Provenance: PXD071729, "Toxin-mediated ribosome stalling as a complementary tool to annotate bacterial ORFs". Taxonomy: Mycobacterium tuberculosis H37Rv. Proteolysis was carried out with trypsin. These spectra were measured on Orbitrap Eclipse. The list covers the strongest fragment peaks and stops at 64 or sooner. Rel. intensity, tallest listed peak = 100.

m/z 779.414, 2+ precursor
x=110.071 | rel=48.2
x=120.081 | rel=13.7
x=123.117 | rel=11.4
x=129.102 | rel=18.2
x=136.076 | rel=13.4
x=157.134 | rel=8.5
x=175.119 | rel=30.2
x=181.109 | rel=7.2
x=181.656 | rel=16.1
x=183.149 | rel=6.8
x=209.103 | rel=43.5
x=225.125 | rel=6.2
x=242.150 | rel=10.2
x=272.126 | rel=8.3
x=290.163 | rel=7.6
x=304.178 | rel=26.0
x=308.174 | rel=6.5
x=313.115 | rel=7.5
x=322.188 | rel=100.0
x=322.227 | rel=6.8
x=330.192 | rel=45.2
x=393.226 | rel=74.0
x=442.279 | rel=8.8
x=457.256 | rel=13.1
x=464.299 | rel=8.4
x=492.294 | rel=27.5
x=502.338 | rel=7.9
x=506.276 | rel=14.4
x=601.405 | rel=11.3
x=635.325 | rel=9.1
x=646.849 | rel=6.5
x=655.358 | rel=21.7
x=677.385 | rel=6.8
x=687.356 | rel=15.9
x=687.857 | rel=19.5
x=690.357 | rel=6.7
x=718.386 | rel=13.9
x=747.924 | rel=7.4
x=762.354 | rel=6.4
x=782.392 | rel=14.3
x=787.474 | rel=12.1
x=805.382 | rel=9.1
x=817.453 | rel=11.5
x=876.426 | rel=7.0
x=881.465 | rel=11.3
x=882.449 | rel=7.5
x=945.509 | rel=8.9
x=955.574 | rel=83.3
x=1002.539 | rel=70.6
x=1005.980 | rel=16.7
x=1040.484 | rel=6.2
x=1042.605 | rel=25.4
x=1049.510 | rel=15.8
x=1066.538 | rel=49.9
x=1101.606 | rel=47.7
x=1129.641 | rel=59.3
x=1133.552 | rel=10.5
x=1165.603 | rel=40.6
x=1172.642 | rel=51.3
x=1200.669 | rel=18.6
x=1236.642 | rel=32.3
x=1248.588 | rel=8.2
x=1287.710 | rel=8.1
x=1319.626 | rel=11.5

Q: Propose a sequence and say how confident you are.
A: {"ALHAVGQVFEAM(ox)IR": "very strong"}

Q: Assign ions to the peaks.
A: 110.071 [imm. H] | 120.081 [imm. F] | 157.134 [a2] | 175.119 [y1] | 304.178 [b3-18] | 308.174 [HAV internal] | 322.188 [b3] | 393.226 [b4] | 442.279 [y4-64] | 464.299 [a5] | 492.294 [b5] | 506.276 [y4] | 635.325 [y5] | 655.358 [y12-64^2] | 677.385 [b7] | 687.356 [y12^2] | 687.857 [y12^2 isotope] | 718.386 [y6-64] | 782.392 [y6] | 881.465 [y7] | 1002.539 [y9-64] | 1049.510 [y9-17] | 1066.538 [y9] | 1101.606 [y10-64] | 1165.603 [y10] | 1172.642 [y11-64] | 1236.642 [y11]
Probably co-isolated: VGDSASSPAWVTLLR, 2+, precursor 779.92. Ions: 272.126 [b3] | 502.338 [y4] | 601.405 [y5] | 955.574 [y8] | 1042.605 [y9] | 1129.641 [y10] | 1200.669 [y11] | 1287.710 [y12]